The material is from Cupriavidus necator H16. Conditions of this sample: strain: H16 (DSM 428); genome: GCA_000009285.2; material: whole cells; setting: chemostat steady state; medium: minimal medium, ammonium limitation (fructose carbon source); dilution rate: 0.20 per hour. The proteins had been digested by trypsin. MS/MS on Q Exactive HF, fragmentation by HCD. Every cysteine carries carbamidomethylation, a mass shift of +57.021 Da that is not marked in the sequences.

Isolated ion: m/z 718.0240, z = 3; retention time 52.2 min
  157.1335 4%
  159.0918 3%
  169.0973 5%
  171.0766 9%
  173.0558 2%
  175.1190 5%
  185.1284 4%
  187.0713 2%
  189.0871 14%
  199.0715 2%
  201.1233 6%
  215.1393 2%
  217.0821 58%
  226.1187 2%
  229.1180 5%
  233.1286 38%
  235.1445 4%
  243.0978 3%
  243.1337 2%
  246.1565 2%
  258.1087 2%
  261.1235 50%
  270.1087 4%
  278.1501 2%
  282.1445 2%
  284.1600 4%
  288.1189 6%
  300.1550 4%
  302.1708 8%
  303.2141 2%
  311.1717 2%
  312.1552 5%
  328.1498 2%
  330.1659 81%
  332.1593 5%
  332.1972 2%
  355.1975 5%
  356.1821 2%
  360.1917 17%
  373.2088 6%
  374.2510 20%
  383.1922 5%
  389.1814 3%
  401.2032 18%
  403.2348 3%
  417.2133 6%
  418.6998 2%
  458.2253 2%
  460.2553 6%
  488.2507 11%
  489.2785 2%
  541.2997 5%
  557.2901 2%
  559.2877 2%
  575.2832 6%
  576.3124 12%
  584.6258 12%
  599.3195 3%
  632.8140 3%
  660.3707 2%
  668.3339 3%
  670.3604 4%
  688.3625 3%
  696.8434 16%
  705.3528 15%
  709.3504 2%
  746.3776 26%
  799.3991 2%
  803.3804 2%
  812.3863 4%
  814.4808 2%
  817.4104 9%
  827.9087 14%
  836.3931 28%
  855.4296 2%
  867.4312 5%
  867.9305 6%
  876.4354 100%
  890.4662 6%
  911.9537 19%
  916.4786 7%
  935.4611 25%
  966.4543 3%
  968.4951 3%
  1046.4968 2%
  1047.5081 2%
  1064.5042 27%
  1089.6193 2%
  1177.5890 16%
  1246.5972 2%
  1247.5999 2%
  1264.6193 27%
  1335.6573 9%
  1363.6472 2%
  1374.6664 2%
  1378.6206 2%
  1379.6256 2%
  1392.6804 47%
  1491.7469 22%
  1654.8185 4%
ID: TDLAPYVGASLEVMESDARK
Estimated probability: 99%
Mods: none
Theoretical neutral mass: 2151.0518 Da
Precursor mass error: -0.7 ppm
Measured neutral mass: 2151.050 Da
Annotated peaks: {"internal LA-CO": 157.13, "internal AP": 169.10, "internal LA": 185.13, "internal DA": 187.07, "a2": 189.09, "b2-H2O": 199.07, "internal SL": 201.12, "internal LE-CO": 215.14, "b2": 217.08, "internal DL": 229.12, "internal PY-CO": 233.13, "internal LE": 243.13, "internal PY": 261.12, "internal DLA": 300.16, "a3": 302.17, "y2": 303.21, "b3-H2O": 312.16, "b3": 330.17, "internal APY": 332.16, "internal PYV": 360.19, "a4": 373.21, "y3": 374.25, "b4-H2O": 383.19, "b4": 401.20, "internal PYVG": 417.21, "y7 2+": 418.70, "internal PYVGA": 488.25, "y4": 489.28, "y5-NH3": 559.29, "internal PYVGAS": 575.28, "y5": 576.31, "y11 2+": 632.81, "y12 2+": 668.33, "y13 2+": 696.84, "y6": 705.35, "y14 2+": 746.38, "b8-H2O": 799.40, "b8": 817.41, "y15 2+": 827.91, "y7": 836.39, "y16-H2O 2+": 867.43, "y16-NH3 2+": 867.93, "y16 2+": 876.44, "y17 2+": 911.95, "y8": 935.46, "y18 2+": 968.50, "y9-H2O": 1046.50, "y9": 1064.50, "y10": 1177.59, "y11-NH3": 1247.60, "y11": 1264.62, "y12": 1335.66, "y13-H2O": 1374.67, "y13": 1392.68, "y14": 1491.75, "y15": 1654.82}